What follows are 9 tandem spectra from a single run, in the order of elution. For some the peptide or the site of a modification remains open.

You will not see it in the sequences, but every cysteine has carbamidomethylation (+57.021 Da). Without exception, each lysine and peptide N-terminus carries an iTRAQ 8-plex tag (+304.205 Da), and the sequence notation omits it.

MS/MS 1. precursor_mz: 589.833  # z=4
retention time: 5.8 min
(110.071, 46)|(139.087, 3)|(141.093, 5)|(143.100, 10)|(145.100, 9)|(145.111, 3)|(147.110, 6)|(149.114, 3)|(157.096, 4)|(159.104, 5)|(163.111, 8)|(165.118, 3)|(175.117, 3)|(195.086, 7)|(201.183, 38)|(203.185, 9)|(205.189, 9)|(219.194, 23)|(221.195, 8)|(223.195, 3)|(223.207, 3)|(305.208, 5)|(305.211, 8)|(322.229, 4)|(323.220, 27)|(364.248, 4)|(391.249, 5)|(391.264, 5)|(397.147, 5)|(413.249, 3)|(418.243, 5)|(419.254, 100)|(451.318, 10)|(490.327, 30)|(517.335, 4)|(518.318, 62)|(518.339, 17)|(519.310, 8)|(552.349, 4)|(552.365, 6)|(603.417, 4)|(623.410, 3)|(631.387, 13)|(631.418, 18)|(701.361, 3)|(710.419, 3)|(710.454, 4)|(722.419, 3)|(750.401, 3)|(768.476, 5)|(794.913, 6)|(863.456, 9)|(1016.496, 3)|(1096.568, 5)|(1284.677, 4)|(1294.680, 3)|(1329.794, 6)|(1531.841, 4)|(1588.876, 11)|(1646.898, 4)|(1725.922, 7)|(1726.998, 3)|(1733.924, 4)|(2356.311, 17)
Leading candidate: NVLHDCEKPFGK
Probability correct: 0.25
Not ruled out: none of these [0.75]
Identified fragments:
110.071 imm(H)
305.211 tag ion
391.264 a1
419.254 b1
451.318 y1
490.327 a2
518.318 b2
603.417 a3
631.418 b3
768.476 b4
863.456 y9^2+
1588.876 y8
1725.922 y9
2356.311 precursor

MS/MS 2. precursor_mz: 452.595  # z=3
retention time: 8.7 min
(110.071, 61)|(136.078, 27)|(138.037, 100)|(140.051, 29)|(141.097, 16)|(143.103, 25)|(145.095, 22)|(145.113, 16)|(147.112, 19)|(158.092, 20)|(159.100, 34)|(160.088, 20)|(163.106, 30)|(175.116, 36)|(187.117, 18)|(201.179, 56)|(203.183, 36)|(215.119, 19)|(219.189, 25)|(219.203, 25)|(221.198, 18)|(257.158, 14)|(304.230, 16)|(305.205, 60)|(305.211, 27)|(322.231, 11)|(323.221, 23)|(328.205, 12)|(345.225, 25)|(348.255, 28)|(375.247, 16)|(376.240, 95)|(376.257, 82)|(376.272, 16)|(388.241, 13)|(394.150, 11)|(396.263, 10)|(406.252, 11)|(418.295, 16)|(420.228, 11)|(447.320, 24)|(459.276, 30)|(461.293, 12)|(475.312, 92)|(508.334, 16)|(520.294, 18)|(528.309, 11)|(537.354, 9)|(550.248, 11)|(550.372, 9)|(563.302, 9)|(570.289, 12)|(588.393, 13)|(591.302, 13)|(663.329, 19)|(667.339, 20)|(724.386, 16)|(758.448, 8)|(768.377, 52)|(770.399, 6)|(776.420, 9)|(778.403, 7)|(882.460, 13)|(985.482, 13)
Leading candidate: not identified

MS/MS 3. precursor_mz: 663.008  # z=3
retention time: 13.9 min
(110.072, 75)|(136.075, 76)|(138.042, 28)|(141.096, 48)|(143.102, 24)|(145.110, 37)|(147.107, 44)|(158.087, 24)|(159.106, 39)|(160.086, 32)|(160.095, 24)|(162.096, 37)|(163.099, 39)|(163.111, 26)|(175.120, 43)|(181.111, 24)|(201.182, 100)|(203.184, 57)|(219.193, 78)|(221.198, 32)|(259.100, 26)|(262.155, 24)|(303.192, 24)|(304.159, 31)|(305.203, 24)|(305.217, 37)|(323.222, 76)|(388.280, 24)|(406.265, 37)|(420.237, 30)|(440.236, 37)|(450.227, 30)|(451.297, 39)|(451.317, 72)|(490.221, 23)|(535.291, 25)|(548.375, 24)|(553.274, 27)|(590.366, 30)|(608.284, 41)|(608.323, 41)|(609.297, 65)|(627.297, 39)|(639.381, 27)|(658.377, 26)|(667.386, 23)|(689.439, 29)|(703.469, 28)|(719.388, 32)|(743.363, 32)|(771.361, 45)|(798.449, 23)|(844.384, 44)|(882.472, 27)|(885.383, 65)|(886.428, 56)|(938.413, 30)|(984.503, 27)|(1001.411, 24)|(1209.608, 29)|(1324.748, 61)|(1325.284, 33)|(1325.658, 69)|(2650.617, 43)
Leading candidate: TLALCEGPTIHGEER
Probability correct: 0.60
Not ruled out: none of these [0.40]
Identified fragments:
110.072 imm(H)
175.120 y1
304.159 y2
406.265 b1
490.221 y4
627.297 y5
703.469 b4

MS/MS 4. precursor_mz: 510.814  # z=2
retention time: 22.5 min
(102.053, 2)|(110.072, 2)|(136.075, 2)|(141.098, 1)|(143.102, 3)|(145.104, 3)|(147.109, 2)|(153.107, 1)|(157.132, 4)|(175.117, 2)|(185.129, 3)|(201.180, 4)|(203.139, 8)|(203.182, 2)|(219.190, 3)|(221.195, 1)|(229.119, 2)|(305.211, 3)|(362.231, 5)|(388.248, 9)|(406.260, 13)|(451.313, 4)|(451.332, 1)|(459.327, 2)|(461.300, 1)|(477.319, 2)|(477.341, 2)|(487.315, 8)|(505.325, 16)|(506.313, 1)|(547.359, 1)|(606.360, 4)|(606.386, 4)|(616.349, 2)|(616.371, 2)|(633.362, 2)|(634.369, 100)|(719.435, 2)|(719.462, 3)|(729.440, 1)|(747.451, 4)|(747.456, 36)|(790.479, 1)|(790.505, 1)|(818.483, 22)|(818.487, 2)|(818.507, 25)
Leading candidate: TVEIAIA
Probability correct: 0.55
Not ruled out: none of these [0.45]
Identified fragments:
102.053 imm(E)
185.129 y2-H2O
203.139 y2
229.119 int. VE
305.211 tag ion
406.260 b1
487.315 b2-H2O
505.325 b2
634.369 b3
719.462 a4
729.440 b4-H2O
747.456 b4
818.487 b5

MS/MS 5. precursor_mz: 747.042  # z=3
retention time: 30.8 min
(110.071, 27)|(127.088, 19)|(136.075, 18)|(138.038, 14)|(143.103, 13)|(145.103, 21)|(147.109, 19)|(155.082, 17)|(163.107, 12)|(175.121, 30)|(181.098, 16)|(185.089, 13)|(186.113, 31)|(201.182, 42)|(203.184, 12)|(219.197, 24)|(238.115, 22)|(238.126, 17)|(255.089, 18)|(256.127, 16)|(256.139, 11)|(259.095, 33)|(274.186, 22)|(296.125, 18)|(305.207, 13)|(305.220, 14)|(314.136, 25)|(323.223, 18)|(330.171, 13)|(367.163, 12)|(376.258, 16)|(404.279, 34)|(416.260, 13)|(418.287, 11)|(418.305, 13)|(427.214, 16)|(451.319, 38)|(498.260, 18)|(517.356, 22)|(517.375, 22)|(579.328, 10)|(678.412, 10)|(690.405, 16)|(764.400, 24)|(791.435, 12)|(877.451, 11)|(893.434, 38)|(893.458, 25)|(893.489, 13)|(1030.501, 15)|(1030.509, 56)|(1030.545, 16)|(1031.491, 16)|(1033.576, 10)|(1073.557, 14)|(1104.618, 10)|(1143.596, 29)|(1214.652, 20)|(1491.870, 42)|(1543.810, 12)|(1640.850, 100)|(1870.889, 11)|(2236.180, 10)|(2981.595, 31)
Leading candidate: no peptide assigned

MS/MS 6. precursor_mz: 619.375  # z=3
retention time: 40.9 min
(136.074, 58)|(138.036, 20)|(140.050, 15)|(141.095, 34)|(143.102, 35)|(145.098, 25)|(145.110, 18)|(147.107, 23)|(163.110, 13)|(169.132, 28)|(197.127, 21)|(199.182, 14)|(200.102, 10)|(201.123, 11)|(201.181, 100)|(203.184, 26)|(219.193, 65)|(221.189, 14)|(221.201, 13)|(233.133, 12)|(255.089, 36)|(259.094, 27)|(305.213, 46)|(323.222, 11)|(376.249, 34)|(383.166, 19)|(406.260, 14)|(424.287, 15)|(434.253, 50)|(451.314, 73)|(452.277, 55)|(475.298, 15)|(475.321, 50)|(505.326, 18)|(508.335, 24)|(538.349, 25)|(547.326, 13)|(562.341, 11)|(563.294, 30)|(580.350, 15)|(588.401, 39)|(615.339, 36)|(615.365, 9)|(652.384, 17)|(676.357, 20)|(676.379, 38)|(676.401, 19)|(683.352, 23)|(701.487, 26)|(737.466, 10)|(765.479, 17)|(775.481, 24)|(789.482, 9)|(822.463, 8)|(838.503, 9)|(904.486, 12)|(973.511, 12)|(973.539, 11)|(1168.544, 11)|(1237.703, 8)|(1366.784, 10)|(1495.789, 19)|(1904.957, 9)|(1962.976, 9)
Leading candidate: AVILLDQFSNK
Probability correct: 0.70
Not ruled out: none of these [0.30]
Identified fragments:
305.213 tag ion
376.249 b1
451.314 y1
475.321 b2
588.401 b3
652.384 y3
701.487 b4

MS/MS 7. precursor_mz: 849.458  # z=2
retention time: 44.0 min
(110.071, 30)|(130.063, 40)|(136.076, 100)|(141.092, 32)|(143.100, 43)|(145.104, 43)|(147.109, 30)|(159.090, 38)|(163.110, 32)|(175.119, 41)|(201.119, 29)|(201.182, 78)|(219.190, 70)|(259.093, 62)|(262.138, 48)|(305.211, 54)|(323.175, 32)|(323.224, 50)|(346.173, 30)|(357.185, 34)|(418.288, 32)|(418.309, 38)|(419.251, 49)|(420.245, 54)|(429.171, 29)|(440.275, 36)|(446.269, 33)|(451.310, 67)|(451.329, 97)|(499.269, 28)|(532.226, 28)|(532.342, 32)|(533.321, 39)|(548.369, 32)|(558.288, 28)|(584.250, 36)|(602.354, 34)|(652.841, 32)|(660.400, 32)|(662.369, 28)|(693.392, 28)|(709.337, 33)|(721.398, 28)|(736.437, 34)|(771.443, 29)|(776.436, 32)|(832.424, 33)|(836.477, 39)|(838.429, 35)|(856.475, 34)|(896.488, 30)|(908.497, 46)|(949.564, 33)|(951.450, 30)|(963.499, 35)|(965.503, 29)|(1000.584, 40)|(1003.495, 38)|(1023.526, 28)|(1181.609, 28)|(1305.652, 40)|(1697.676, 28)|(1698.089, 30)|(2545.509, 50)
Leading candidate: none found

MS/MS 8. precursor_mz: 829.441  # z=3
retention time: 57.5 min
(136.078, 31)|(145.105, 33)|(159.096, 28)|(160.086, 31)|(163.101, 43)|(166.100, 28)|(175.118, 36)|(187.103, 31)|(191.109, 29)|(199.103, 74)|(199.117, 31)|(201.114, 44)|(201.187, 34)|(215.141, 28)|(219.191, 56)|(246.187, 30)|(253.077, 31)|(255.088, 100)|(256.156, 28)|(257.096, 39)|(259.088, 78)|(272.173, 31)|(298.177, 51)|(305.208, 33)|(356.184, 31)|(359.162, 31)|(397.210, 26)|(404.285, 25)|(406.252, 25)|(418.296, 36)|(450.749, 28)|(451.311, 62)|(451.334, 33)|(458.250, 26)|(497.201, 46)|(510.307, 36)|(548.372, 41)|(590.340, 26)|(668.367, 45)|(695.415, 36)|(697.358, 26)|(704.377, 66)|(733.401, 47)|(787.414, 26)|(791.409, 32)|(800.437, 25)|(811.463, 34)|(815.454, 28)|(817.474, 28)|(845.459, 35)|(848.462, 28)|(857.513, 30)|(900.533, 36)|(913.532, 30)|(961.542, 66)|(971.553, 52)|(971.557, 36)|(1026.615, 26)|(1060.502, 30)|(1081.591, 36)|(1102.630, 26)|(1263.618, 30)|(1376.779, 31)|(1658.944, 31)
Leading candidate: no confident match

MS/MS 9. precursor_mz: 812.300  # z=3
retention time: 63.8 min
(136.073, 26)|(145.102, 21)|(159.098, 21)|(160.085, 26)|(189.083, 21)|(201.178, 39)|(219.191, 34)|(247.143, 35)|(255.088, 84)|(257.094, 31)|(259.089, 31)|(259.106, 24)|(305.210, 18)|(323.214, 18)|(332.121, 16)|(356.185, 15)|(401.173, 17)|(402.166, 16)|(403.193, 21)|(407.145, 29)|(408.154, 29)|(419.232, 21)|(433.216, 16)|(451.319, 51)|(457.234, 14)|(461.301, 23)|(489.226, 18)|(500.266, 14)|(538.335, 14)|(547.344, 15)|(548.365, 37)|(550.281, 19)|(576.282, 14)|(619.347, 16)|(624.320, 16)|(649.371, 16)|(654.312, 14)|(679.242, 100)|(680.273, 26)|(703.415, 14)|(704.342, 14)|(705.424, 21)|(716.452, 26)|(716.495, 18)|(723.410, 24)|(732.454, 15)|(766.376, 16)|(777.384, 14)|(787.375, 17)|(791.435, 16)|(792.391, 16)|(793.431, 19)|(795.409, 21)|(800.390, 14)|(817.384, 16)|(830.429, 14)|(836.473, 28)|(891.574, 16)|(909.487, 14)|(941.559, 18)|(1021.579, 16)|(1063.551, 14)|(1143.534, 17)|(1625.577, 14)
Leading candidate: unassigned

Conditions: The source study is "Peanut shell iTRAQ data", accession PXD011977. This sample is of Arachis hypogaea origin. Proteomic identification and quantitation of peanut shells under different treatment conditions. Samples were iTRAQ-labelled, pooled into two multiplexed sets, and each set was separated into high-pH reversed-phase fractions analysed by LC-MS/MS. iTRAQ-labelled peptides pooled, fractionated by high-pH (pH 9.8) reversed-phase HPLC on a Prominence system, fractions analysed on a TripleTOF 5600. The sample: run type: fraction series; material: shell; extract: high-pH reversed-phase peptide fraction; itraq channels: mixed treatment conditions. Digest: trypsin. Recorded on TripleTOF 5600.